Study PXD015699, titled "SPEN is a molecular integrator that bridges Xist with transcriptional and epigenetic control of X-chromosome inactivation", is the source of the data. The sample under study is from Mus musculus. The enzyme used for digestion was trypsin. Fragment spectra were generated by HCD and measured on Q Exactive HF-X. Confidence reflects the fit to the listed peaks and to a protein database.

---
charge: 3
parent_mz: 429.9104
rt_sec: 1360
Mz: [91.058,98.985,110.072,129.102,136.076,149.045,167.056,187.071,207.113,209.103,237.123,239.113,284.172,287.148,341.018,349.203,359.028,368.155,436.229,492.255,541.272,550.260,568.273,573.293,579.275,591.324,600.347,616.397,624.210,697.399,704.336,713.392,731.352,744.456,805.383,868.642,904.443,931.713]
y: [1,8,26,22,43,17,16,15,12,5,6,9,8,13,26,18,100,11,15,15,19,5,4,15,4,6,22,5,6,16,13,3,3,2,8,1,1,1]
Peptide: HTVPGVPPAREK
Estimated probability: 90%
Chemical formula: C57H94N18O16 | Mass error: -0.1 ppm | Explained intensity: 25% | Cleavages seen: 4 of 11 | From protein: Targeting protein for Xklp2 (Tpx2, A2APB8) | Protein's organism: Mus musculus | Measured neutral mass: 1286.709 Da | Residues the ladder does not order: H1-T2, V3-G5, P8-K12
Identified fragments: 110.072 [immonium H], 129.102 [y1-H2O], 600.347 [y5], 349.203 [y6++], 697.399 [y6], 492.255 [b5], 239.113 [b2], 591.324 [b6]